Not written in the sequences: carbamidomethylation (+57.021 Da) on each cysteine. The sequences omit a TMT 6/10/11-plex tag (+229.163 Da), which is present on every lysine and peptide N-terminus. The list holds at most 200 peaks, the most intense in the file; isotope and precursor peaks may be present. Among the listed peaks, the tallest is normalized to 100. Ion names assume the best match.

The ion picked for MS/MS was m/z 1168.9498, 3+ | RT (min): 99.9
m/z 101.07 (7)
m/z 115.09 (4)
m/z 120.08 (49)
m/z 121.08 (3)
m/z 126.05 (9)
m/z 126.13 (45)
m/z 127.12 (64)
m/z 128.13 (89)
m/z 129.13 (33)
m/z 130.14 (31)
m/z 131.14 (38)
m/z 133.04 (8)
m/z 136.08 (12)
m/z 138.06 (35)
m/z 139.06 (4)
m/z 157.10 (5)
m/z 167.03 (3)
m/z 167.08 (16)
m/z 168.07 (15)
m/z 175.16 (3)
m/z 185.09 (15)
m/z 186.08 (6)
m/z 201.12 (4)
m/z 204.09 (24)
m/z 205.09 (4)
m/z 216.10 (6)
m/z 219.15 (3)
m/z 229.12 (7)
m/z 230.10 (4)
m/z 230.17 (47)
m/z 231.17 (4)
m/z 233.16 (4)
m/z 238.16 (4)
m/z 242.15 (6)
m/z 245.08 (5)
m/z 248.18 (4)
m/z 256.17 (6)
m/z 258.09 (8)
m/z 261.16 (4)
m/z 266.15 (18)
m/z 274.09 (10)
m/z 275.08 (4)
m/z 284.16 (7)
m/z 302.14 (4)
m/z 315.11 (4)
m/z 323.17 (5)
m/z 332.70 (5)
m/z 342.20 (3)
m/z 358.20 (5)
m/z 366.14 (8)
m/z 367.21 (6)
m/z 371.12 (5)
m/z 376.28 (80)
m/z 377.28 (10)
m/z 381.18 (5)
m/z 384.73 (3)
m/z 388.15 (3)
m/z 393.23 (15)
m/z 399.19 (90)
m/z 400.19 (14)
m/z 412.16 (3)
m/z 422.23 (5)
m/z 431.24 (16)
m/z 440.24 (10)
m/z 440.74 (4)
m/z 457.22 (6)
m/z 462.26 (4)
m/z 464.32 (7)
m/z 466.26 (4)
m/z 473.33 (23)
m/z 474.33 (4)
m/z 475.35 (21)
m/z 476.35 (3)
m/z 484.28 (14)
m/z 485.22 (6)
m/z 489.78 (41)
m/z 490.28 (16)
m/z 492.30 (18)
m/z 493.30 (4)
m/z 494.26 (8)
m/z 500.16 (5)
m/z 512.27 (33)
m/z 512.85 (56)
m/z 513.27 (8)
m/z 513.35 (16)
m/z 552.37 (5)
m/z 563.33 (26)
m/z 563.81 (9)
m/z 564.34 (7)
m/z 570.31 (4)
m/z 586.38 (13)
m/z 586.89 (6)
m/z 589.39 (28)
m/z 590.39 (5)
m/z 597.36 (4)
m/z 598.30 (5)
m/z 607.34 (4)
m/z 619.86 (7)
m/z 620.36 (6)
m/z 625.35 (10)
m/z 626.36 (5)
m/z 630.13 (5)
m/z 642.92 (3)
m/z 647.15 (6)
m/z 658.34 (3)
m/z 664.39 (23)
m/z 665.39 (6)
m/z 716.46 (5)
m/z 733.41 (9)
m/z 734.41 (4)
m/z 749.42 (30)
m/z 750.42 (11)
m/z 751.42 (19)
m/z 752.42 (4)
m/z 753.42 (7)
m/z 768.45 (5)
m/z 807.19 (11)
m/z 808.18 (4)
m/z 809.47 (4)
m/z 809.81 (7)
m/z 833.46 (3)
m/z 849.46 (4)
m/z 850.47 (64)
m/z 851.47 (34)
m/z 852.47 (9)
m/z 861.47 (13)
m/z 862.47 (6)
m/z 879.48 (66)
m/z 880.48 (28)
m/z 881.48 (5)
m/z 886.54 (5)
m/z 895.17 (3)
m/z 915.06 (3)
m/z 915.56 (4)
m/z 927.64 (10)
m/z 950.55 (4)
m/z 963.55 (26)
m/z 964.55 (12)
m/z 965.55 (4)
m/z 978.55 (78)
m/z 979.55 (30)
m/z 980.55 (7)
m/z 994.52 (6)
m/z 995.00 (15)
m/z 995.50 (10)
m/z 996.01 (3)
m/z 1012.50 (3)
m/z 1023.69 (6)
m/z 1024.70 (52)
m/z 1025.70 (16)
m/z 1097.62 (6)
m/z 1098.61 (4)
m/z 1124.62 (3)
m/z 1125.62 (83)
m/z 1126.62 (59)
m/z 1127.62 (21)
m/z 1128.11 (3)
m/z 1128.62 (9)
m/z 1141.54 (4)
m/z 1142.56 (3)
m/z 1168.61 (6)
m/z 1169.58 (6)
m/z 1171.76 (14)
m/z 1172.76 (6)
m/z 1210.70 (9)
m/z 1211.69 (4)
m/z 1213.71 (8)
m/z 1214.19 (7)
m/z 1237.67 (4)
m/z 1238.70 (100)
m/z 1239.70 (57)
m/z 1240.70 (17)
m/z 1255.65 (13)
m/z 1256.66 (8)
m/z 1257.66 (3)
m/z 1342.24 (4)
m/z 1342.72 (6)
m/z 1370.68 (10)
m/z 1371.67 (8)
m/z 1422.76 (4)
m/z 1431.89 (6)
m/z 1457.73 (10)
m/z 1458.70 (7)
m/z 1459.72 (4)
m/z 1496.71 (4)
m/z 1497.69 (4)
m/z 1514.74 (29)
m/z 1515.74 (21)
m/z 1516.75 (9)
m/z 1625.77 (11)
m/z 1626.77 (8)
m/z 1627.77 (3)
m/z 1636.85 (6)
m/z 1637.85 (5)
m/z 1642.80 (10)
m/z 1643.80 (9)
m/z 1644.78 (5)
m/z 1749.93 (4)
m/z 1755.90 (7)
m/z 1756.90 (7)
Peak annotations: 376.28 y1 +K | 475.35 y2 +V | 589.39 y3 +N | 749.42 y4 +C | 850.47 y5 +T | 963.55 y6 +I | 563.81 y7^2 +Y | 1255.65 y8 +E | 1370.68 y9 +D | 1457.73 y10 +S | 1514.74 y11 +G | 1642.80 y12 +Q | 393.23 b1 +Y | 492.30 b2 +V | 664.39 b4 +AT | 751.42 b5 +S | 879.48 b6 +Q | 978.55 b7 +V | 1125.62 b8 +F | 1238.70 b9 +L | 1625.77 y12-NH3 | 733.41 b5-H2O | 861.47 b6-H2O | 950.55 a7 | 1097.62 a8 | 1210.70 a9 | 157.10 int(PS-CO) | 167.08 int(PS-H2O) | 185.09 int(PS) | 201.12 int(DI-CO) | 216.10 int(SQ) | 229.12 int(DI) | 233.16 int(FL-CO) | 242.15 int(IQ) | 245.08 int(DE) | 261.16 int(FL) | 266.15 int(PSV-H2O) | 275.08 int(CN) | 284.16 int(PSV) | 302.14 int(SVD) | 342.20 int(DII) | 388.15 int(QGSD) | 399.19 int(PSVD) | 512.27 int(PSVDI) | 625.35 int(PSVDII) | 101.07 immonium Q | 120.08 immonium F | 133.04 immonium C(cam) | 136.08 immonium Y | 230.17 cleaved tag | 126.13 tag reporter | 127.12 tag reporter | 128.13 tag reporter | 129.13 tag reporter | 130.14 tag reporter | 131.14 tag reporter | 121.08 immonium F M+1 | 231.17 cleaved tag M+1 | 377.28 y1 M+1 | 400.19 int(PSVD) M+1 | 476.35 y2 M+1 | 493.30 b2 M+1 | 513.27 int(PSVDI) M+1 | 590.39 y3 M+1 | 626.36 int(PSVDII) M+1 | 665.39 b4 M+1 | 734.41 b5-H2O M+1 | 750.42 y4 M+1 | 752.42 b5 M+1 | 851.47 y5 M+1 | 852.47 y5 M+2 | 862.47 b6-H2O M+1 | 880.48 b6 M+1 | 964.55 y6 M+1 | 965.55 y6 M+2 | 979.55 b7 M+1 | 980.55 b7 M+2 | 1126.62 b8 M+1 | 1127.62 b8 M+2 | 1128.62 b8 M+3 | 1239.70 b9 M+1 | 1240.70 b9 M+2 | 1256.66 y8 M+1 | 1257.66 y8 M+2 | 1371.67 y9 M+1 | 1515.74 y11 M+1 | 1516.75 y11 M+2 | 1626.77 y12-NH3 M+1 | 1627.77 y12-NH3 M+2 | 1643.80 y12 M+1
Top candidate: YVATSQVFLPSVDIIQGSDEYITCNVK
Confidence in the match: firm
Elemental formula: C152[13C]8H252N34[15N]2O49S
Theoretical neutral mass: 3503.8264 Da
Precursor mass error: +0.3 ppm
Bond coverage: 20 of 26
Measured neutral mass: 3503.828 Da
Order taken from the database: A3-T4, P10-I15

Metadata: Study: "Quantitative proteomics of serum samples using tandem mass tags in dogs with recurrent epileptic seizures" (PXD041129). Sample: Canis lupus. Sample conditions: material: serum. Proteins were cut into peptides with trypsin. Tandem mass spectra were obtained on Q Exactive.